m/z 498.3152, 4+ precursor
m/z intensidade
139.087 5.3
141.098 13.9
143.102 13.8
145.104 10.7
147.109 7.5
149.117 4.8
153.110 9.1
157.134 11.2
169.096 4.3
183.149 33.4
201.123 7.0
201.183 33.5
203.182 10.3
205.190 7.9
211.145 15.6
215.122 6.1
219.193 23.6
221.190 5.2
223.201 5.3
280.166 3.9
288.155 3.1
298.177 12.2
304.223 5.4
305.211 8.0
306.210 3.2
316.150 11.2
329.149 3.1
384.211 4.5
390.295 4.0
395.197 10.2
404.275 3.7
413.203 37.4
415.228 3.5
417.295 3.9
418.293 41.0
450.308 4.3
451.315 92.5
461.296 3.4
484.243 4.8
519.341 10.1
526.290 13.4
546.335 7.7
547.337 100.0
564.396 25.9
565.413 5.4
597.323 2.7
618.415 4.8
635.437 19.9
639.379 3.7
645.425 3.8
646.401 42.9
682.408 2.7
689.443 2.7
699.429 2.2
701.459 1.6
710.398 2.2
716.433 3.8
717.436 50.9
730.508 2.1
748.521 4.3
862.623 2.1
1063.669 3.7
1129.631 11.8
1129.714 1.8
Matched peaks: y1 = 451.315, y2 = 564.396, y3 = 635.437, y4 = 748.521, y7 = 1063.669, b1 = 418.293, b2 = 547.337, b3 = 646.401, b4 = 717.436, b8 = 1129.631, y4-H2O = 730.508, b4-H2O = 699.429, a1 = 390.295, a2 = 519.341, a3 = 618.415, a4 = 689.443, int. AP = 169.096, int. IS = 201.123, int. ISD = 316.150, cleaved tag = 305.211
Peptide: (+304.21)-LEVAPISDIIAIK(+304.21)
How sure: confident
Modifications: an iTRAQ 8-plex tag on the N-terminus and an iTRAQ 8-plex tag on K13 | Chemical formula: C78[13C]14H160N20[15N]2O25 | Calculated mass: 1989.2335 Da | Precursor mass error: -0.9 ppm | Intensity explained: 55% | Protein's organism: Homo sapiens

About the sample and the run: Sample: Homo sapiens. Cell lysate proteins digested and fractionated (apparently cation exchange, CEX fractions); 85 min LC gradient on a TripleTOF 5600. Protease: trypsin. These spectra were measured on TripleTOF 5600.